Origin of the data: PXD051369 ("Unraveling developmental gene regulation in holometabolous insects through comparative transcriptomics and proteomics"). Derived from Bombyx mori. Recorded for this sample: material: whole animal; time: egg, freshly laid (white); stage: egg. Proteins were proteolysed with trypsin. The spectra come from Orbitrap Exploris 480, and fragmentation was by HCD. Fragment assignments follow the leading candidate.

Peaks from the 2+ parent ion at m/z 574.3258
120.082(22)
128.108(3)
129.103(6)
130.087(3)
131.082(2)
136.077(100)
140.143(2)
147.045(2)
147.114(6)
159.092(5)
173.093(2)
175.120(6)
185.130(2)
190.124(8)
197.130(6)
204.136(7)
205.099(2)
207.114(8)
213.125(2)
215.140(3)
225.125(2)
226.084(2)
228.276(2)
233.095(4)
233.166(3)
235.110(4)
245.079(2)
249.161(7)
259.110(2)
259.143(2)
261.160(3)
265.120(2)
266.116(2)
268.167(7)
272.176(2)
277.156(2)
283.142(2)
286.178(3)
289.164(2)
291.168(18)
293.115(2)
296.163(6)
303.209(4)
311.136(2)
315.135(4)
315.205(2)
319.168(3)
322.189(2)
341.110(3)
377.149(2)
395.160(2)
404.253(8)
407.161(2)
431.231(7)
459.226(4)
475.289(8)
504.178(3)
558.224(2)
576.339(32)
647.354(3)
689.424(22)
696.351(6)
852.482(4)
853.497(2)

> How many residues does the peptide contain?
Residue count: 11.

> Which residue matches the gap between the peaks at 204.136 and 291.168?
The match is serine (S): gap 87.032, residue mass 87.032.

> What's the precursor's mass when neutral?
1146.637 Da [(m/z − 1.00728) × 2].

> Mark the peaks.
ion	m/z
y1 +K	147.114
y2 +G	204.136
y3 +S	291.168
y4 +L	404.253
y5 +A	475.289
y6 +T	576.339
y7 +I	689.424
y8 +Y	852.482
b2 +[-17.0265]-QL	225.125
b3 +A	296.163
b4 +Y	459.226
y1-H2O	129.103
y1-NH3	130.087
b2-H2O	207.114
a2	197.130
a3	268.167
a4	431.231
internal TA	173.093
internal LA	185.130
internal IT	215.140
internal AY	235.110
internal YI-CO	249.161
internal YI	277.156
internal ITA	286.178
imm(Y)	136.077

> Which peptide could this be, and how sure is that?
[-17.0265]-QLAYITALSGK [99%]